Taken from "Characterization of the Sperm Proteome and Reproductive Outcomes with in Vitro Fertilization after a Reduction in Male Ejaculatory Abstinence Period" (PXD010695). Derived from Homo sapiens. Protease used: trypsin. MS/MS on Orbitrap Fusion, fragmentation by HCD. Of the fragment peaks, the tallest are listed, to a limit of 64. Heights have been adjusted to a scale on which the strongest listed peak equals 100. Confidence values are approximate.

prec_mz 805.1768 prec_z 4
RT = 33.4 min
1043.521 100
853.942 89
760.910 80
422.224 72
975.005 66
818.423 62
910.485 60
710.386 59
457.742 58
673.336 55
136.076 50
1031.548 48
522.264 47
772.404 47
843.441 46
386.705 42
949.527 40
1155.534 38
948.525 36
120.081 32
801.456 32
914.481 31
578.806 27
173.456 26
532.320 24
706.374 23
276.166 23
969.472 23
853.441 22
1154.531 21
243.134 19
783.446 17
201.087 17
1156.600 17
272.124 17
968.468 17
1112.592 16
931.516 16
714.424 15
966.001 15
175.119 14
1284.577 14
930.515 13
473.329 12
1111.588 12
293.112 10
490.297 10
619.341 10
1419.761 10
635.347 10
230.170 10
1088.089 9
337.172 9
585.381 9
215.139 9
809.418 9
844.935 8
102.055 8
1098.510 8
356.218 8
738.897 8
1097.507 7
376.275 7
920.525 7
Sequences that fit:
1. [TMT6plex]-EDAQVAAEILEIADTPSGDK[TMT6plex]TSLETR (high, 99%)
PTMs: a TMT 6/10/11-plex tag on the N-terminus and a TMT 6/10/11-plex tag on K20; Formula: C131[13C]8H231N33[15N]2O51; Precursor error: +0.4 ppm; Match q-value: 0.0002; Observed mass: 3216.678 Da
Ion assignments: 102.055 = immonium E, 175.119 = y1, 201.087 = int AE, 215.139 = int EI-CO, 230.170 = tag ion, 243.134 = int EI, 272.124 = int AAE, 276.166 = y2, 356.218 = int EIL, 532.320 = y7++, 673.336 = b4, 706.374 = y6, 710.386 = y11++, 760.910 = y12++, 772.404 = b5, 809.418 = y13-H2O++, 818.423 = y13++, 843.441 = b6, 844.935 = y14-H2O++, 853.942 = y14++, 910.485 = y15++, 914.481 = b7, 966.001 = y16-H2O++, 975.005 = y16++, 1031.548 = y17++, 1043.521 = b8, 1088.089 = y18++, 1156.600 = b9, 1419.761 = y11